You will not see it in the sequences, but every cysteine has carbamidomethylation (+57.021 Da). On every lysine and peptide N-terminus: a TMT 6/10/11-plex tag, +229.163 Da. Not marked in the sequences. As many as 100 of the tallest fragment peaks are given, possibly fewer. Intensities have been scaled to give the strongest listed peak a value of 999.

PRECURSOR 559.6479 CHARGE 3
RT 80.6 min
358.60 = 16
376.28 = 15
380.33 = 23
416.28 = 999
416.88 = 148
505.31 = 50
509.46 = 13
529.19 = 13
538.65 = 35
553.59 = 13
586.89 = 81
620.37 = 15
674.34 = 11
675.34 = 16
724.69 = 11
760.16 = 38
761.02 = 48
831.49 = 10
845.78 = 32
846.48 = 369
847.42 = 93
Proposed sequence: KEDPEDEK
Match confidence: 99%
Not ruled out: nothing close
Mods: only the fixed ones | Error: -1.1 ppm | Intensity explained: 80% | Backbone bonds with an ion: 4 of 7 | Source protein: Calpastatin (Cast, P27321) | Residues: 450-457 | Neutral mass: 1675.922 Da | Order not fixed by the main ion series: K1-D3, P4-E5
Peak labels: 416.28: b3++, 846.48: y5, 847.42: y5 13C, 586.89: b6++, 505.31: y2, 376.28: y1, 620.37: y3, 831.49: b3

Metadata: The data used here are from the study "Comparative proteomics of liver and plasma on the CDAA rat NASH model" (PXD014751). The sample analysed here came from Rattus norvegicus. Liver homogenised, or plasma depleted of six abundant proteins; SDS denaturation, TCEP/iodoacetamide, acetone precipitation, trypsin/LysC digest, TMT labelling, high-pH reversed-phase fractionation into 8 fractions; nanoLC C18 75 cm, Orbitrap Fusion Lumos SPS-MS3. Sample details: strain: Han Wistar (RjHan:WI); time: 12 weeks on diet; diet: CDAA and CSAA animals mixed in one TMT plex. Peptides were generated by digestion with trypsin. Peptides were fragmented with CID and the spectra were recorded on Orbitrap Fusion Lumos. Fragment tolerance: 0.5 m/z.